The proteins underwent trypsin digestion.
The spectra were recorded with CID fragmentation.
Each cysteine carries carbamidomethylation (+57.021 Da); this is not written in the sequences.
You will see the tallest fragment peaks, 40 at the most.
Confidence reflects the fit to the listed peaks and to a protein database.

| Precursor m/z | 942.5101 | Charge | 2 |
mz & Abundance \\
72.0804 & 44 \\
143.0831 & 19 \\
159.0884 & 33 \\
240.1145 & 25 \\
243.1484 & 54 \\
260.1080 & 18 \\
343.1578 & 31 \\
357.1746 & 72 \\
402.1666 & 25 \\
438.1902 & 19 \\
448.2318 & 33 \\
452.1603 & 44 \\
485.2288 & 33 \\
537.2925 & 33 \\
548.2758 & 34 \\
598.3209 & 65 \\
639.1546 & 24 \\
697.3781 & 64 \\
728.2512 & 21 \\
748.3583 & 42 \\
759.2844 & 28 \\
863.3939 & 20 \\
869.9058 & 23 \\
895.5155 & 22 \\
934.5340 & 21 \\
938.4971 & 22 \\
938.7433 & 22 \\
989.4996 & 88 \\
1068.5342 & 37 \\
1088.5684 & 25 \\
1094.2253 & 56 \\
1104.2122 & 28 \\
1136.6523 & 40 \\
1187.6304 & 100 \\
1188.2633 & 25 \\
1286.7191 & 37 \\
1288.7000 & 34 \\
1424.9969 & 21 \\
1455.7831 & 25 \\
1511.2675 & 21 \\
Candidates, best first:
1. (carb)-VDVQLVVVQLAETNWK (90%)
Theoretical neutral mass: 1883.0153 Da
Precursor error: -5.1 ppm
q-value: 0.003
Precursor neutral mass: 1883.006 Da
Residues whose order the peaks leave open: D2-V3, Q9-L10, A11-E12, T13-K16
Peak assignments:
  72.0804 imm(V)
  143.0831 b1
  159.0884 imm(W)
  343.1578 internal-DVQ
  357.1746 b3
  485.2288 b4
  548.2758 y4
  598.3209 b5
  697.3781 b6
  748.3583 y6
  895.5155 b8
  989.4996 y8
  1088.5684 y9
  1136.6523 b10
  1187.6304 y10
  1286.7191 y11